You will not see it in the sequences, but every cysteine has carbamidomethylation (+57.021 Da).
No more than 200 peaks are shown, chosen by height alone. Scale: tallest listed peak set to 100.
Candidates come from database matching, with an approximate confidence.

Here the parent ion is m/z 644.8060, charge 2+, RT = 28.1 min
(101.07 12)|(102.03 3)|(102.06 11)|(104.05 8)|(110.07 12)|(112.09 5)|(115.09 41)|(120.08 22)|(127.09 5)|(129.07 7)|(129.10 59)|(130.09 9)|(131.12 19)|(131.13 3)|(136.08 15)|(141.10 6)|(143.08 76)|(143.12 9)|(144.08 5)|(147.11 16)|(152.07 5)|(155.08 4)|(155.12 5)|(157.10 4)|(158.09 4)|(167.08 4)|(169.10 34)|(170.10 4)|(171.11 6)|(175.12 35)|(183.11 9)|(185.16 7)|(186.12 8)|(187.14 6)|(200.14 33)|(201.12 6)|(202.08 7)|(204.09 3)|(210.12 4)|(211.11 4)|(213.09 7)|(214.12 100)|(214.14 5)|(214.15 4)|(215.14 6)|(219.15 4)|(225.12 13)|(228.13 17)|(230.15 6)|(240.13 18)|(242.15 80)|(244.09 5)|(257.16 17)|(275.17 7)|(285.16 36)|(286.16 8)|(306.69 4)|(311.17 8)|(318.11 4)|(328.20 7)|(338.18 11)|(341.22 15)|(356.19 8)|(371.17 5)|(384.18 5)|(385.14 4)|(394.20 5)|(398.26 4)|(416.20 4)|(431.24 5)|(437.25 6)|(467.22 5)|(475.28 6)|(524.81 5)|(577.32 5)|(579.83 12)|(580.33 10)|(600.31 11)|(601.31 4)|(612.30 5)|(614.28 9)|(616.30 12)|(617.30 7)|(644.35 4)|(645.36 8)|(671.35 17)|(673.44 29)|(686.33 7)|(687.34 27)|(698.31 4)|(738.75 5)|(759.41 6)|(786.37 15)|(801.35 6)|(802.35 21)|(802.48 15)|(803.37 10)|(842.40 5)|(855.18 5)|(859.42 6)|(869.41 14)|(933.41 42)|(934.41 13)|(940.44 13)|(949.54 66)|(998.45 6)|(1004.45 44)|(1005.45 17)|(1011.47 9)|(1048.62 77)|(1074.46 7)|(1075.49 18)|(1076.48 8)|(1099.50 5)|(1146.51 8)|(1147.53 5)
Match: AAAAAM(ox)DAYVYR
How sure: high, 99%
Cleavages seen: 10 of 11
Protein match: Acetate kinase (ackA, B0M9X0)
Protein positions: 299-310
Order taken from the database: none
Fragment matches: y1 175.12; y2 338.18; y3 437.25; y4 600.31; y5 671.35; y6 786.37; y7 933.41; y8 1004.45; y9 1075.49; b2 143.08; b3 214.12; b4 285.16; b5 356.19; y1-NH3 158.09; a2 115.09; a3 186.12; a4 257.16; a5 328.20; M immonium 104.05; R-NH3 immonium 112.09; Y immonium 136.08; b2+i 144.08; b4+i 286.16; y8+i 1005.45
Likely also present: IQVFEGTVIKR (2+), giving b2 242.15; b3 341.22; y6 673.44; y7 802.48; y8 949.54; y9 1048.62

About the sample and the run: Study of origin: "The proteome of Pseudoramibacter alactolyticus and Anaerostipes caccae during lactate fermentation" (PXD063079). The study covers Anaerostipes caccae and Pseudoramibacter alactolyticus. Recorded for this sample: material: cells; time: mid-exponential phase. The protease here was trypsin. Instrument and fragmentation method: Q Exactive, HCD.